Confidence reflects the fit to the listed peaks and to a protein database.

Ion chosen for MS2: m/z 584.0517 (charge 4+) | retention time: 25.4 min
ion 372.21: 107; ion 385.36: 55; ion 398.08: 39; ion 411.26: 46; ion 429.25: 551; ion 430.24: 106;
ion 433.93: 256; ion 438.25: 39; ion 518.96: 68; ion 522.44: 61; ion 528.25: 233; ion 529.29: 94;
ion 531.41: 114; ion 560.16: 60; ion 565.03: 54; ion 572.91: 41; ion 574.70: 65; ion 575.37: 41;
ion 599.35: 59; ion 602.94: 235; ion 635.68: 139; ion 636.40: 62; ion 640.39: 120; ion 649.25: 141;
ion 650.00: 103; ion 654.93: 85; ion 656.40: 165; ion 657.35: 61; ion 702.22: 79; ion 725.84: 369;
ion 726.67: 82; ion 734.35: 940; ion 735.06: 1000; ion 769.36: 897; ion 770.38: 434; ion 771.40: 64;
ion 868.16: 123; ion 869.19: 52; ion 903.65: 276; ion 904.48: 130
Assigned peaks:
y4 372.21
y9²⁺ 385.36
b5-H2O 398.08
y5-H2O 411.26
y5 429.25
y5 iso1 430.24
y10²⁺ 433.93
y12²⁺ 518.96
y6 528.25
y13²⁺ 575.37
y7 599.35
b21³⁺ 635.68
b14-H2O²⁺ or y21³⁺ 640.39
b14²⁺ 649.25
b22³⁺ 654.93
y8 656.40
y8 iso1 657.35
b16²⁺ 734.35
y9 769.36
y9 iso1 770.38
b19²⁺ 868.16
b20²⁺ 903.65
Proposed peptide: GTAGEP(ox)GKAGERGLP(ox)GPP(ox)GAVGPAGK [0.60]
Neutral mass: 2332.178 Da

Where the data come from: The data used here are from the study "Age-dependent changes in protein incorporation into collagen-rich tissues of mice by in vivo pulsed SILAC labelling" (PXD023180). The specimen is from Mus musculus. Conditions of this sample: treatment: pulsed SILAC heavy lysine diet. Proteins were proteolysed with trypsin. Peptides were fragmented with CID. Fragment masses are of low resolution, good to about 0.5 m/z.